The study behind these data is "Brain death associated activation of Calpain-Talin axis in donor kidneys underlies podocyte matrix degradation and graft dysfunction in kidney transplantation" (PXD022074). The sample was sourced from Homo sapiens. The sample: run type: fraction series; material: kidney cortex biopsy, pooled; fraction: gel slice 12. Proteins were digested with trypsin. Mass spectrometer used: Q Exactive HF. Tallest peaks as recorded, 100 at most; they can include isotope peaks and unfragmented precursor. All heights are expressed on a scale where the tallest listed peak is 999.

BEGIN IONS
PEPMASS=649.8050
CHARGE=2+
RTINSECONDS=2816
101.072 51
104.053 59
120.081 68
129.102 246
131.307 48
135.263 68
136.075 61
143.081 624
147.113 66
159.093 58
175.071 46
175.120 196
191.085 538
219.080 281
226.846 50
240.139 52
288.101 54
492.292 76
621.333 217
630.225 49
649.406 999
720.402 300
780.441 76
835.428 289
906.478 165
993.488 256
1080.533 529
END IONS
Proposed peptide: SMSSADVEVARF (99%)
Molecular formula: C54H87N15O20S
Monoisotopic mass: 1297.5973 Da
Precursor mass error: -1.4 ppm
Share of listed intensity explained: 52%
Observed mass: 1297.595 Da
Order not fixed by the main ion series: S1-M2, V9-F12
What each peak is:
| m/z | ion |
|---|---|
| 492.292 | y4 |
| 621.333 | y5 |
| 720.402 | y6 |
| 835.428 | y7 |
| 906.478 | y8 |
| 993.488 | y9 |
| 1080.533 | y10 |
| 219.080 | b2 |
| 288.101 | b3-H2O |
| 191.085 | a2 |
| 175.071 | internal-SS |
| 104.053 | M immonium |
| 120.081 | F immonium |